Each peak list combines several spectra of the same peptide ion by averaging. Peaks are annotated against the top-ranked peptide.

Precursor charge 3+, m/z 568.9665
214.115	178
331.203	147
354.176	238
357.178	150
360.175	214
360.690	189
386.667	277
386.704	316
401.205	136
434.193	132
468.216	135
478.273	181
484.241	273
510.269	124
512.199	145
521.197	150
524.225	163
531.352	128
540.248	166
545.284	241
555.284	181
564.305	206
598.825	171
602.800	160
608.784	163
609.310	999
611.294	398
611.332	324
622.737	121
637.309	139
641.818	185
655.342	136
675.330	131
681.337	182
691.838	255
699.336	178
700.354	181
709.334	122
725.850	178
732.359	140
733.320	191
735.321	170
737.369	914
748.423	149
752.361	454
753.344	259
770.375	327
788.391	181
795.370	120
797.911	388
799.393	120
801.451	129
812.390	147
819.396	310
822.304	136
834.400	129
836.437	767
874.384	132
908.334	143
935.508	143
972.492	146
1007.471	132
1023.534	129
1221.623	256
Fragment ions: 331.20 (y3), 478.27 (y4), 609.31 (y5), 737.37 (y6), 836.44 (y7), 935.51 (y8), 1221.62 (y12), 611.33 (y12^2), 675.33 (y13^2), 545.28 (y17^3), 214.12 (b3), 484.24 (b6), 555.28 (b7), 770.38 (b10), 819.40 (y7-NH3), 602.80 (y12-NH3^2), 752.36 (b10-H2O), 753.34 (b10-NH3)
Suggested sequence: AAAAAQAGASVVQMFVGR
P(correct): 0.98
Not ruled out: nothing close
Intensity explained: 44% | Backbone bonds with an ion: 11 of 17

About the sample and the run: In terms of species, the sample is from Zea mays. Dissociation method: CID.